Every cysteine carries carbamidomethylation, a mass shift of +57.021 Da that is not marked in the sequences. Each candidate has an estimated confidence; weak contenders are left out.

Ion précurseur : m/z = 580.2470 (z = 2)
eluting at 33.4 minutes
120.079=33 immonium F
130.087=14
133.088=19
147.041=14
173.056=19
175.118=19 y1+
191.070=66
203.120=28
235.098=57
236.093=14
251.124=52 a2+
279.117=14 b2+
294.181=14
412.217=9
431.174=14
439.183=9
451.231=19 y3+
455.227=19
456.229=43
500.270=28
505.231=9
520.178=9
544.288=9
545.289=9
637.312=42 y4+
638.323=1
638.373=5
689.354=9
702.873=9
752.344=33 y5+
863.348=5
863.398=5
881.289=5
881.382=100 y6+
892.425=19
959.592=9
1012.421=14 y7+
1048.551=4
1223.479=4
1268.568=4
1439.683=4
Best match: FMEDWFER (99%)
Modified residues: none
From protein: Neutral ceramidase (LOC101499331, A0A1S2XME2)
Residues: 258-265
Precursor neutral mass: 1158.479 Da

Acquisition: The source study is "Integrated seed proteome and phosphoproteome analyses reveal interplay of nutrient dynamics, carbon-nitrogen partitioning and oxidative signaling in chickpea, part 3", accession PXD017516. Species sampled: Cicer arietinum. Digest: trypsin. Instrument: TripleTOF 6600.